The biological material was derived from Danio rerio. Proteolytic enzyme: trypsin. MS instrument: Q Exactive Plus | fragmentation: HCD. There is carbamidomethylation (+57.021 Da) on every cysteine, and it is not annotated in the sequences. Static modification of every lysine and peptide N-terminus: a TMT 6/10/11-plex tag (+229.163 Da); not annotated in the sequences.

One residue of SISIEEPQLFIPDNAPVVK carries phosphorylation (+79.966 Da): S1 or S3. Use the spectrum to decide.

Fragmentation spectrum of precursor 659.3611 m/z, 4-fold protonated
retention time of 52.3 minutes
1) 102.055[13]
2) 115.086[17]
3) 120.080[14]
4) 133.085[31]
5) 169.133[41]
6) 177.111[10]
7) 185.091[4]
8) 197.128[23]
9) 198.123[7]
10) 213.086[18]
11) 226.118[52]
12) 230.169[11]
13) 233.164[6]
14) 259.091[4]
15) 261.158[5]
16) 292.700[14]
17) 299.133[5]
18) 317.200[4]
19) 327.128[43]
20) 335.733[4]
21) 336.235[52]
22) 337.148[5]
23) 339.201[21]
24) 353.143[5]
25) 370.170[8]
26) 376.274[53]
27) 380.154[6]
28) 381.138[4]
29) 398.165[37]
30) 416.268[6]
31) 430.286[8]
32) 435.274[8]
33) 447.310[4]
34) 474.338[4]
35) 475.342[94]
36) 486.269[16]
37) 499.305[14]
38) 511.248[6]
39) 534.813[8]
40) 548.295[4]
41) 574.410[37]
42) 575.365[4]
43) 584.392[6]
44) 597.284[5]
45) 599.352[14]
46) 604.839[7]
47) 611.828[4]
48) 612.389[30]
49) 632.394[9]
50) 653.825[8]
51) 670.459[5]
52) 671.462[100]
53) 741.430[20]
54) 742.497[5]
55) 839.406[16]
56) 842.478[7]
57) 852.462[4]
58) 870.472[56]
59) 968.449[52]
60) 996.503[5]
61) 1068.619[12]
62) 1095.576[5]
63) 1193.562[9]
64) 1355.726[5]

It is on S3, making the peptide SIS[Phospho]IEEPQLFIPDNAPVVK. On the basis of b1 at 317.200 and b2 at 430.286, the site that fits is S3, not S1.

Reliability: almost certain
Interpreted peaks: 376.274 = y1 +K, 475.342 = y2 +V, 574.410 = y3 +V, 671.462 = y4 +P, 336.235 = y4^2, 742.497 = y5 +A, 1068.619 = y8 +PDN, 534.813 = y8^2, 317.200 = b1 +S, 430.286 = b2 +I, 597.284 = b3 +S[Phospho], 839.406 = b5 +IE, 968.449 = b6 +E, 1193.562 = b8 +PQ, 499.305 = b3-98, 612.389 = b4-98, 741.430 = b5-98, 870.472 = b6-98, 1095.576 = b8-98, 1355.726 = b10-98, 169.133 = internal PV-28, 185.091 = internal PD-28, 197.128 = internal PV, 198.123 = internal PQ-28, 213.086 = internal PD, 226.118 = internal PQ, 233.164 = internal LF-28, 259.091 = internal EE, 261.158 = internal LF, 327.128 = internal PDN, 339.201 = internal PQL, 398.165 = internal PDNA, 486.269 = internal PQLF, 599.352 = internal PQLFI, 102.055 = Imm-E, 120.080 = Imm-F, 230.169 = whole tag